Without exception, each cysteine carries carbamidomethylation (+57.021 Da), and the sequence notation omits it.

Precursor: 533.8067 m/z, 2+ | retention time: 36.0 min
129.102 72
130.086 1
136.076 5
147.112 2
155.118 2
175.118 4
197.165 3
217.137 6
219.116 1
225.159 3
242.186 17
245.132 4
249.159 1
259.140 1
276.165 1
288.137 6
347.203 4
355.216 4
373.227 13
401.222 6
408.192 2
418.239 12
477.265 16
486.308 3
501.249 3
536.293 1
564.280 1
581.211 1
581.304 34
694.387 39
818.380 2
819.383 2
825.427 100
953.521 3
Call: LKMLYAATR
Confidence: 99%
Modifications: none
Theoretical neutral mass: 1065.6005 Da
Mass error: -1.5 ppm
Matched intensity: 72%
Bond coverage: 8 of 8
Taxon: Homo sapiens
Measured neutral mass: 1065.599 Da
Residues the ladder does not order: none
Fragment assignments:
136.076,immonium Y
175.118,y1
217.137,int. ML-CO
225.159,b2-NH3
242.186,b2
245.132,int. ML
259.140,y2-NH3
276.165,y2
347.203,y3
355.216,b3-H2O
373.227,b3
408.192,int. MLY
418.239,y4
477.265,y8++
486.308,b4
564.280,y5-NH3
581.304,y5
694.387,y6
825.427,y7
953.521,y8

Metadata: The sample was sourced from Homo sapiens. The peptides result from digestion with trypsin. Fragmentation | HCD.